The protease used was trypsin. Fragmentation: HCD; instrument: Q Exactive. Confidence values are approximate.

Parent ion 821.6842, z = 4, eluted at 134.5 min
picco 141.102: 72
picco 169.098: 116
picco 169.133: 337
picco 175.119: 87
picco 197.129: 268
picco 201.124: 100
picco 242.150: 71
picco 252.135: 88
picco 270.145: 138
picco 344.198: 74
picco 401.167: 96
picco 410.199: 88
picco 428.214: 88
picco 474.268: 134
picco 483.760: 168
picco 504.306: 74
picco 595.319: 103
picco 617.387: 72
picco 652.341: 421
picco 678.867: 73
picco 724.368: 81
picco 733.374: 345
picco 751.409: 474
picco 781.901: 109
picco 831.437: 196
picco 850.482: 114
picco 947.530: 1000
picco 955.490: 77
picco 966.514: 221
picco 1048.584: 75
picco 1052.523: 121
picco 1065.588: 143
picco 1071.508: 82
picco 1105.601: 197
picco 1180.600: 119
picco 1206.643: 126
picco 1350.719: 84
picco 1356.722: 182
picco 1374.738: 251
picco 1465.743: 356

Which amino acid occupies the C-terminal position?
Arginine (R).

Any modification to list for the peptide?
No, there is none to report.

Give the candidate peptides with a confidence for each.
RPIHLSFDVDGLDPVFTPATGTPVVGGLSYR
Confidence: confident

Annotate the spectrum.
175.119 -> y1 | 595.319 -> y5 | 652.341 -> y6 | 751.409 -> y7 | 850.482 -> y8 | 947.530 -> y9 | 474.268 -> y9(2+) | 1048.584 -> y10 | 1105.601 -> y11 | 1206.643 -> y12 | 1374.738 -> y14 | 504.306 -> b4 | 617.387 -> b5 | 966.514 -> b8 | 483.760 -> b8(2+) | 1065.588 -> b9 | 1180.600 -> b10 | 1350.719 -> b12 | 1465.743 -> b13 | 733.374 -> b13(2+) | 781.901 -> b14(2+) | 831.437 -> b15(2+) | 955.490 -> b17(2+) | 1356.722 -> y14-H2O | 678.867 -> y14-H2O(2+) | 344.198 -> b6-NH3(2+) | 724.368 -> b13-H2O(2+) | 141.102 -> internal PA-CO | 169.098 -> internal PA | 169.133 -> internal PV-CO | 197.129 -> internal PV | 201.124 -> internal LS | 252.135 -> internal TPA-H2O | 270.145 -> internal TPA | 401.167 -> internal DGLD | 428.214 -> internal PATGT